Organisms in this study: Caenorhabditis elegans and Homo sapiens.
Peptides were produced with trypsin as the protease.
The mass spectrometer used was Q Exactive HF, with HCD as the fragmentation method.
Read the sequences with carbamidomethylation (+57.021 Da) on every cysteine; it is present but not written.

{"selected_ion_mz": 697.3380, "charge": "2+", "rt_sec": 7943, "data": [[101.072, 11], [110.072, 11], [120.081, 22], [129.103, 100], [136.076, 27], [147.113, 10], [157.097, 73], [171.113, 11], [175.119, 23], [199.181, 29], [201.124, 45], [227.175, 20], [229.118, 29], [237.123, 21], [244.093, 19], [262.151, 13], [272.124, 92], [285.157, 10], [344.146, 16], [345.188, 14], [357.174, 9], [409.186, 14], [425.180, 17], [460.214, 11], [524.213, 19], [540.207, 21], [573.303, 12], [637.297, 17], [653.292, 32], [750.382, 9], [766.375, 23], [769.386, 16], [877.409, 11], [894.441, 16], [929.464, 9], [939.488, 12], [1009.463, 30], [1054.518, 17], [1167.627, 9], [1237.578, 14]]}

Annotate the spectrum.
175.119 y1; 262.151 y2; 425.180 y3; 540.207 y4; 653.292 y5; 766.375 y6; 894.441 y7; 1009.463 y8; 1237.578 y10; 157.097 b2; 272.124 b3; 877.409 y7-NH3; 129.103 a2; 199.181 internal LL-CO; 201.124 internal DL-CO; 227.175 internal LL; 229.118 internal DL; 244.093 internal DQ; 344.146 internal DLD; 101.072 imm. Q

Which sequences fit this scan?
GVDLDQLLDM[Dioxidation]SR
Confidence: fairly high, 90%

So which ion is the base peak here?
m/z 129.103, ion a2, the first 2 residues (GV), charge 1+, minus CO.